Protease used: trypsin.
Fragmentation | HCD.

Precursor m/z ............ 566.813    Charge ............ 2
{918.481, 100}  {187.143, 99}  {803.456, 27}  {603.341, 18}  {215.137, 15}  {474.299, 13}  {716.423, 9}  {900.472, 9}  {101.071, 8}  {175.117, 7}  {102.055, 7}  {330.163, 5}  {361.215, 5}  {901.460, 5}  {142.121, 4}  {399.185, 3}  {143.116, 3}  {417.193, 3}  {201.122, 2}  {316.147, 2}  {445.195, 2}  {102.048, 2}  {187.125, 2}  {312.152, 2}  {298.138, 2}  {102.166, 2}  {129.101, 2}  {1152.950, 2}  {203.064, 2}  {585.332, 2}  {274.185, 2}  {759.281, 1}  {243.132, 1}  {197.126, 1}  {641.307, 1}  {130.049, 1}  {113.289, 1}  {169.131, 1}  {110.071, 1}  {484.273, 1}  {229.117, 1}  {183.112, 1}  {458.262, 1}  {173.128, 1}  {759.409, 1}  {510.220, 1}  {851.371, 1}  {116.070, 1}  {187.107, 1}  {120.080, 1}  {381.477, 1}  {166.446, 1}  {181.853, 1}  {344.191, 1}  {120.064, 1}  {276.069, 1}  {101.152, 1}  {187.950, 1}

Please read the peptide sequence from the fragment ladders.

Converting the precursor at m/z 566.813 (2+) to neutral mass gives 1131.611 Da.

We read the y series from the C-terminus, starting from water plus a proton (19.018):
y1 175.117: +156.099 = R
y2 274.185: +99.068 = V
y3 361.215: +87.030 = S
y4 474.299: +113.084 = L/I
y5 603.341: +129.042 = E
y6 716.423: +113.082 = L/I
y7 803.456: +87.033 = S
y8 918.481: +115.025 = D
From: last y ion; to: whole peptide (MH+); difference: 214.14 = maybe L/I + T; order not shown

b ladder (N-terminus first), start = proton (1.007):
b2 215.137: +214.130 = maybe L/I + T; order not shown
b3 330.163: +115.026 = D
b4 417.193: +87.030 = S

These singly charged ions give only part of the sequence: (214.130 Da)DSLELSVR. Any L could be I.

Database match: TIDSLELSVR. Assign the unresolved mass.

214.130 = TI (calculated 214.132)
Total: 1131.614 Da calculated, 1131.611 Da from the precursor.

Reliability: 0.99
Explained peaks: y1+ 175.117, y2+ 274.185, y3+ 361.215, y4+ 474.299, y5+ 603.341, y6+ 716.423, y7+ 803.456, y8+ 918.481, b2+ 215.137, b3+ 330.163, b4+ 417.193, y3-NH3+ 344.191, y5-H2O+ 585.332, y8-H2O+ 900.472, y8-NH3+ 901.460, b2-H2O+ 197.126, b3-H2O+ 312.152, b4-H2O+ 399.185, b6-H2O+ 641.307, a2+ 187.143, int SL-CO 173.128, int SL-H2O 183.112, int SV 187.107, int SL 201.122, int DS 203.064, int ID 229.117, int LE 243.132, int IDS-H2O 298.138, int IDS 316.147, immonium E 102.055